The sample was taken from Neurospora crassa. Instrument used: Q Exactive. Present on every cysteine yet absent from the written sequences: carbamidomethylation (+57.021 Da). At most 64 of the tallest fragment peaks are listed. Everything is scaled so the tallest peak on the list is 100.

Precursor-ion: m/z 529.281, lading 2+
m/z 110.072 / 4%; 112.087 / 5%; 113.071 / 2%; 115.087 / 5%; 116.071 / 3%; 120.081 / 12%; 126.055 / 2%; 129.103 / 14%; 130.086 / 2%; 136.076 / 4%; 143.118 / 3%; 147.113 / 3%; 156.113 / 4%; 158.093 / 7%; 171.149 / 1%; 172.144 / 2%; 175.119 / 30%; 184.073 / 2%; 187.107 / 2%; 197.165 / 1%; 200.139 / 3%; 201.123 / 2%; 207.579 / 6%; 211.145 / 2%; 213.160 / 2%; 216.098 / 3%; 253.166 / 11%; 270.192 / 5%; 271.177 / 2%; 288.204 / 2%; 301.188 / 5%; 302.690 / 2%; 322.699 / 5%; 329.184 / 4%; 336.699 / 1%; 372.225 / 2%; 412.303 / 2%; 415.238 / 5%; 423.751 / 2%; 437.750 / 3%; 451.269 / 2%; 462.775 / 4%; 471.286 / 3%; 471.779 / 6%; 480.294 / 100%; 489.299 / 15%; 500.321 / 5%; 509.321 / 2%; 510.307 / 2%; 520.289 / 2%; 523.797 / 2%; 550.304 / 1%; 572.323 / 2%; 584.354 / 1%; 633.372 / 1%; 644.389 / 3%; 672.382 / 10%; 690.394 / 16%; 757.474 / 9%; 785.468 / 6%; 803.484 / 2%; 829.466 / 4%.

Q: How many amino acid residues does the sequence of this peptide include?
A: Number of residues: 8.

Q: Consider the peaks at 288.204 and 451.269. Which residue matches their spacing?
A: The residue mass of tyrosine (Y) is 163.063, which matches the gap of 163.065.

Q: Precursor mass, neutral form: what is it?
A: 1056.547 Da, obtained as 2 × (m/z − 1.00728).

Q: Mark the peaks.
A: [(175.119, "y1 +R"), (288.204, "y2 +L"), (451.269, "y3 +Y"), (270.192, "b2 +LR"), (158.093, "y1-NH3"), (271.177, "y2-NH3"), (633.372, "y5-H3PO4"), (690.394, "y6-H3PO4"), (423.751, "y7-H3PO4++"), (253.166, "b2-NH3"), (509.321, "b5-H3PO4"), (672.382, "b6-H3PO4"), (336.699, "b6-H3PO4++"), (785.468, "b7-H3PO4"), (480.294, "prec-H3PO4++"), (520.289, "prec-H2O++"), (112.087, "immonium R-NH3"), (136.076, "immonium Y")]

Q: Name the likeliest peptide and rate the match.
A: LRGLS(+79.97)YLR, probability 99%

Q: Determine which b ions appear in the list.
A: b2.

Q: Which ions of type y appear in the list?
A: y1, y2 and y3.